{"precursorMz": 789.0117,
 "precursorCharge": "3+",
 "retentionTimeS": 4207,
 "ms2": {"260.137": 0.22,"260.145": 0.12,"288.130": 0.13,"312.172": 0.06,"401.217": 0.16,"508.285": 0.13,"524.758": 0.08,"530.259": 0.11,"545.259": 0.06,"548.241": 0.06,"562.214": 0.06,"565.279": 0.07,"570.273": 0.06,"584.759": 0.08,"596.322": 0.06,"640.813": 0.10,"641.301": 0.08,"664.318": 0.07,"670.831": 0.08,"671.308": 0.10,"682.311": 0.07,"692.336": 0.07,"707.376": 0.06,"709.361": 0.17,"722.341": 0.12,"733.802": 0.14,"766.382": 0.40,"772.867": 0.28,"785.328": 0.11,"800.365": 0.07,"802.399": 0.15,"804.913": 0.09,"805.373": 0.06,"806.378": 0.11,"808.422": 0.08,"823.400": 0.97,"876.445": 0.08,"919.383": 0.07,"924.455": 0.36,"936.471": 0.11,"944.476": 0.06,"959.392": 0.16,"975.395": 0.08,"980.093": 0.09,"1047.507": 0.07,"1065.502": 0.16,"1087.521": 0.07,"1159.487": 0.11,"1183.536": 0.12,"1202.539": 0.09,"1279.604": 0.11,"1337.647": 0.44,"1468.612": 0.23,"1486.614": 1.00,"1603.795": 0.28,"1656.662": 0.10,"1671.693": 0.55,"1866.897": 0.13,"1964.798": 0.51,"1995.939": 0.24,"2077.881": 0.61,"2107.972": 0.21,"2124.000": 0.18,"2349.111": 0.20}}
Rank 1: TWIEYWPTEAEC(+57.02)QTEEHR (0.99)
Modifications: carbamidomethylation on C12 | Formula: C104H145N27O35S | Monoisotopic mass: 2364.0117 Da | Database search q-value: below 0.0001 | Observed mass: 2364.013 Da | Order not fixed by the main ion series: T1-W2, Y5-W6, P7-E9, A10-E11, C12-Q13, T14-E16, H17-R18
Assignments: 312.172 y(2); 671.308 y(5); 959.392 y(7); 1159.487 y(9); 1486.614 y(12); 1964.798 y(15); 2077.881 y(16); 288.130 b(2); 401.217 b(3); 530.259 b(4); 1468.612 y(12)-H2O; 260.137 a(2)

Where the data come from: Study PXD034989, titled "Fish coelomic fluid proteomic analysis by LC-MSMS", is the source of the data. For digestion, trypsin was used. Acquisition instrument: timsTOF Pro.